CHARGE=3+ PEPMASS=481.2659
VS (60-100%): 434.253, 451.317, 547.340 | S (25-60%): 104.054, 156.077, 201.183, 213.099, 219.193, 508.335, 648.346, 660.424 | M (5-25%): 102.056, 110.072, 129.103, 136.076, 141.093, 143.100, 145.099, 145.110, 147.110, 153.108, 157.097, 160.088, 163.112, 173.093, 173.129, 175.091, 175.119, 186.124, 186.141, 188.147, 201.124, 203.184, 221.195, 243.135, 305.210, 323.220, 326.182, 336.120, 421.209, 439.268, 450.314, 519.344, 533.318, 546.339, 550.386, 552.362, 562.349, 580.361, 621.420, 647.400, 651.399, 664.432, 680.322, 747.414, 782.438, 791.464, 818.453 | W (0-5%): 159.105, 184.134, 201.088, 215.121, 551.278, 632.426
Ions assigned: y1 +K(itraq8) (451.317), y2 +V (550.386), y3 +N (664.432), b3 +YGD (336.120), y3-17 (647.400), Imm-E (102.056), Imm-Y (136.076), intact tag (305.210)
Top hit: YGDIESINVK(itraq8)
Probability correct: 60%
Not ruled out: -
Observed mass: 1440.776 Da

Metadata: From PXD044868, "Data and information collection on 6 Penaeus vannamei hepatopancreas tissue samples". Biological source: Penaeus vannamei. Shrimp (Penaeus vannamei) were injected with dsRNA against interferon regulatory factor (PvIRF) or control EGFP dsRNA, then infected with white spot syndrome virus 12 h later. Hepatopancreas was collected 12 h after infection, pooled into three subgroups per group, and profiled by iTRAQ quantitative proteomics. Recorded for this sample: material: hepatopancreas; treatment: white spot syndrome virus infection; time: 12 h post infection. Digested with trypsin. Mass spectrometer: Q Exactive HF.